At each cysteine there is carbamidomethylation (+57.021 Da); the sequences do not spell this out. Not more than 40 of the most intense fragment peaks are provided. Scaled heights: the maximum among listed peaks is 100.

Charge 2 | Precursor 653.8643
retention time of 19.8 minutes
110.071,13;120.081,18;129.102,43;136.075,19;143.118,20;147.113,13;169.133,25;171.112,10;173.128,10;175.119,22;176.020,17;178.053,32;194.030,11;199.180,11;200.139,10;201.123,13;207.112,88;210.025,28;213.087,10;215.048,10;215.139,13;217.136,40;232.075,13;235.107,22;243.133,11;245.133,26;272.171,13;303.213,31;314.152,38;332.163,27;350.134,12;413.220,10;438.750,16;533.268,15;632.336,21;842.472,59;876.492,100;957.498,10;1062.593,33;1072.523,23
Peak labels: {"y_1 +R": 175.119, "y_2 +K": 303.213, "y_7": 876.492, "y_7++": 438.750, "y_9 +SV": 1062.593, "b_2 +IM": 245.133, "b_3 +S": 332.163, "b_3-H2O": 314.152, "b_4-H2O": 413.220, "a_2": 217.136, "imm. Y": 136.075}
Matches:
  IMSVPVVYDKR (99%)
Mods: none | Chemical formula: C59H99N15O16S | Calculated monoisotopic mass: 1305.7115 Da | Precursor mass error: +2.0 ppm | Matched intensity: 38% | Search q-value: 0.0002 | Order not fixed by the main ion series: I1-M2, P5-D9

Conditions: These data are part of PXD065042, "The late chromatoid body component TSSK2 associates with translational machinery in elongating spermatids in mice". The origin of the sample is Mus musculus. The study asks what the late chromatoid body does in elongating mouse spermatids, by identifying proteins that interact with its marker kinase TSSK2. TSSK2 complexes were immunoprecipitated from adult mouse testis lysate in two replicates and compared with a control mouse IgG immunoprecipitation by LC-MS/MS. Sample conditions: strain: C57BL/6; material: testis lysate; treatment: anti-TSSK2 immunoprecipitation; extract: co-immunoprecipitation on Protein G beads. The peptides result from digestion with trypsin. MS2 spectra: HCD, acquired on Q Exactive HF.